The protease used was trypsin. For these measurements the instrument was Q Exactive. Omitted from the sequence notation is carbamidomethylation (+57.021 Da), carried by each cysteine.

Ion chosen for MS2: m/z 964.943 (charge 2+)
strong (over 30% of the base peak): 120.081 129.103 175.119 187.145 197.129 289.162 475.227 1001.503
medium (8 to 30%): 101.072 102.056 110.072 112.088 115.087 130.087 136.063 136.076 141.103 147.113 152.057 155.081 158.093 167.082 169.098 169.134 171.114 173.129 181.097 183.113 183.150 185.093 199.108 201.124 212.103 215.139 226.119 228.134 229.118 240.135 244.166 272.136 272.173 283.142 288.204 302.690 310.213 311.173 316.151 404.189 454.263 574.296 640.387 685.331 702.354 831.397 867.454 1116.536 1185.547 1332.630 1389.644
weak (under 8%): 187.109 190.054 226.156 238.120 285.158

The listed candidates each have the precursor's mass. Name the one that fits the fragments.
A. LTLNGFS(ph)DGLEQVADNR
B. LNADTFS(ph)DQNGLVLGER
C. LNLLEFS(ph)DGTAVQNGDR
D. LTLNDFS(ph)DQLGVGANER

Final answer: A, LTLNGFS(ph)DGLEQVADNR. Match counts for b and y ions: 10 for A, 2 for B, 2 for C and 3 for D.

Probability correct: 99%
Peaks accounted for:
101.072	immonium Q
102.056	immonium E
112.088	immonium R-NH3
120.081	immonium F
158.093	y1-NH3
171.114	internal GL
175.119	y1
187.145	a2
197.129	b2-H2O
215.139	b2
228.134	internal LN
272.136	y2-NH3
285.158	internal LNG
289.162	y2
310.213	b3-H2O
404.189	y3
475.227	y4
574.296	y5
685.331	y6-NH3
702.354	y6
831.397	y7
1001.503	y9
1116.536	y10
1185.547	y11-H3PO4
1332.630	y12-H3PO4
1389.644	y13-H3PO4